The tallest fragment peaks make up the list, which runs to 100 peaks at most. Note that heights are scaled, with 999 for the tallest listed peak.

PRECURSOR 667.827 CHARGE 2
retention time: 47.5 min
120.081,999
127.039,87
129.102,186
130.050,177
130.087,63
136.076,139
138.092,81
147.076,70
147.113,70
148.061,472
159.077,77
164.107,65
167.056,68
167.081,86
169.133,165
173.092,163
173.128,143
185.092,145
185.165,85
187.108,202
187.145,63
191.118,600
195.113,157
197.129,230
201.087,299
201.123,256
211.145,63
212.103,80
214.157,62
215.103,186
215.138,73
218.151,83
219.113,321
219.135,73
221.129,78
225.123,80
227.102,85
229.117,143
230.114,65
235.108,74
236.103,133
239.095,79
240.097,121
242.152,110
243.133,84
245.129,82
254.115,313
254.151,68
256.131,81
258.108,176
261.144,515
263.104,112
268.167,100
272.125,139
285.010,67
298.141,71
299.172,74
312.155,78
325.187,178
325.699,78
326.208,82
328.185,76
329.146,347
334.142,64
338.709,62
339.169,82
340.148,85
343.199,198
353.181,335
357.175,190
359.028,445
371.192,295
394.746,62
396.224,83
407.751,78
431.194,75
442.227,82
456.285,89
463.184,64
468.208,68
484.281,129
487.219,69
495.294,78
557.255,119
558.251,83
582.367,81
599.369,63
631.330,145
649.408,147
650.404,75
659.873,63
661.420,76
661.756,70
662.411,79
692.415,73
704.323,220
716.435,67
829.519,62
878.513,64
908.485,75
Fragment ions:
148.061 y1
261.144 y2
631.330 y6
201.087 b2
329.146 b3
442.227 b4
557.255 b5
704.323 b6
130.050 y1-H2O
243.133 y2-H2O
173.092 a2
254.115 int(PSS-H2O)
272.125 int(PSS)
353.181 int(EQL-H2O)
357.175 int(QLD)
371.192 int(EQL)
120.081 immonium F
Candidate peptides:
1. AEQLDFPSSVLE | firm
Chemical formula: C59H91N13O22; Calculated monoisotopic mass: 1333.6402 Da; From protein: Pyruvate carboxylase (AA0117_g6085, A0A177DP67); Position in protein: 952-963; Peptide ends: one end was not made by the enzyme

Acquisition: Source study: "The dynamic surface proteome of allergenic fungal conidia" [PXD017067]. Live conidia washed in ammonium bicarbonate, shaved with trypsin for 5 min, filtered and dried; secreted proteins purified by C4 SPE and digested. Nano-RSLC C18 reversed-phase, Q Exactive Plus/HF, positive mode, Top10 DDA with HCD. The sample: organism: Alternaria alternata; material: resting conidia. The protease here was trypsin.